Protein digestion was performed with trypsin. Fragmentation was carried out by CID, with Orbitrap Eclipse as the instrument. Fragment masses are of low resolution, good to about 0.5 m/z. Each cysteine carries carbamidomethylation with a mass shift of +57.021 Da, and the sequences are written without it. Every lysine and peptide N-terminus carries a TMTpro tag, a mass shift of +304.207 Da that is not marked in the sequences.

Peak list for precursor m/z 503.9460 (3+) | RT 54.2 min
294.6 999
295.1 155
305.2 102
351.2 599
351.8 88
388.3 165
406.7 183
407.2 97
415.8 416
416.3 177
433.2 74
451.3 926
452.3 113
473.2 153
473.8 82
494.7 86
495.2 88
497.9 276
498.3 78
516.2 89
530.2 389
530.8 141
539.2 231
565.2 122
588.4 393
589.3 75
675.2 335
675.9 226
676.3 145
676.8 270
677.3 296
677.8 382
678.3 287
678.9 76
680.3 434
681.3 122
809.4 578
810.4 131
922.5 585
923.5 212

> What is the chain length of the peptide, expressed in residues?
7 residues in total.

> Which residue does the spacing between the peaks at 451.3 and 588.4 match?
The interval measures 137.1 and matches histidine (H), residue mass 137.1.

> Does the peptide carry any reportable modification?
No modifications to list.

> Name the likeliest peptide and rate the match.
MEDELHK (99%)

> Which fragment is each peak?
294.6 (y_2^2+); 351.2 (y_3^2+); 406.7 (y_4-18^2+); 415.8 (y_4^2+); 433.2 (y_1-18); 451.3 (y_1); 452.3 (y_1 iso1); 473.2 (y_5^2+); 498.3 (precursor-18^3+); 530.2 (b_6^2+); 565.2 (b_2); 588.4 (y_2); 589.3 (y_2 iso1); 680.3 (b_3); 681.3 (b_3 iso1); 809.4 (b_4); 810.4 (b_4 iso1); 922.5 (b_5); 923.5 (b_5 iso1)

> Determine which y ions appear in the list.
y1, y2, y3, y4 and y5.